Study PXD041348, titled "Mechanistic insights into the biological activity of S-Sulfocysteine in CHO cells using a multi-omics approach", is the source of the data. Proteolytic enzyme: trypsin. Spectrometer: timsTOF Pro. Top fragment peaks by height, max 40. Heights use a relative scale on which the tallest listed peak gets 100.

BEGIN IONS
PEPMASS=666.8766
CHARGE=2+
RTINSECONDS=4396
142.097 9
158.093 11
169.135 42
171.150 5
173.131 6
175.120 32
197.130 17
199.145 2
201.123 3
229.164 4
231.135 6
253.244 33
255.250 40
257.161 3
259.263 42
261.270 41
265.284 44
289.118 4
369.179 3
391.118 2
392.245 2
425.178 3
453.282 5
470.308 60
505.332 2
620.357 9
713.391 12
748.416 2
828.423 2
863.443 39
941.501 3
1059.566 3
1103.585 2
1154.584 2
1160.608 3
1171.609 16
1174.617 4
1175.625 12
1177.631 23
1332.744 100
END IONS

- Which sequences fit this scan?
  [+304.2071]-SLDQDPVVR
Confidence in the match: firm
Could also be: none

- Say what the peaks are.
  1332.744: p
470.308: y4
863.443: b5
175.120: y1
713.391: y6
158.093: y1-NH3
620.357: b3
453.282: y4-NH3
1059.566: b7
941.501: y8
257.161: y2-NH3
505.332: b2
392.245: b1
828.423: y7
748.416: b4

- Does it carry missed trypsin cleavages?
  None.